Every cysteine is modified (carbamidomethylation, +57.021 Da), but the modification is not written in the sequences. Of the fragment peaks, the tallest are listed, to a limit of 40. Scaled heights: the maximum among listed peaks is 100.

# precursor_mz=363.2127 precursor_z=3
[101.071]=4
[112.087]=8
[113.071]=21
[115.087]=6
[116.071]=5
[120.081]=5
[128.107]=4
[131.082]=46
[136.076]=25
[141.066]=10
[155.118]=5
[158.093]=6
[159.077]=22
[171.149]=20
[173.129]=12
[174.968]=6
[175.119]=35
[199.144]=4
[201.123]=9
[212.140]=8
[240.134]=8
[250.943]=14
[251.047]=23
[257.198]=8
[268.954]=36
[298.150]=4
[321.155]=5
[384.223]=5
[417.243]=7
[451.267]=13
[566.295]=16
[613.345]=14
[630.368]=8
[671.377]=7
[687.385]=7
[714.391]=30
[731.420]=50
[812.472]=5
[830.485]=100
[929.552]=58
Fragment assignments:
* 175.119 = y_1
* 417.243 = y_3
* 630.368 = y_5
* 731.420 = y_6
* 830.485 = y_7
* 929.552 = y_8
* 159.077 = b_2
* 671.377 = b_7
* 158.093 = y_1-NH3
* 613.345 = y_5-NH3
* 714.391 = y_6-NH3
* 812.472 = y_7-H2O
* 141.066 = b_2-H2O
* 240.134 = b_3-H2O
* 384.223 = b_8-NH3 2+
* 131.082 = a_2
* 171.149 = internal-VV-CO
* 173.129 = internal-TV-CO
* 199.144 = internal-VV
* 201.123 = internal-TV
* 112.087 = imm(R-NH3)
Ranking:
1. GTVVTGRIER (high)
Mods: none | Precursor error: +1.6 ppm | Matched intensity: 68% | Bond coverage: 6 of 9 | Stretches of unproven order: G1-T2, G6-R7, I8-E9

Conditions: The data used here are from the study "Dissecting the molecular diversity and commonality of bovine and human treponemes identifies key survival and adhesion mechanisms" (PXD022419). Conditions of this sample: material: cell pellet. Protein cleavage by trypsin. Acquisition instrument: Q Exactive.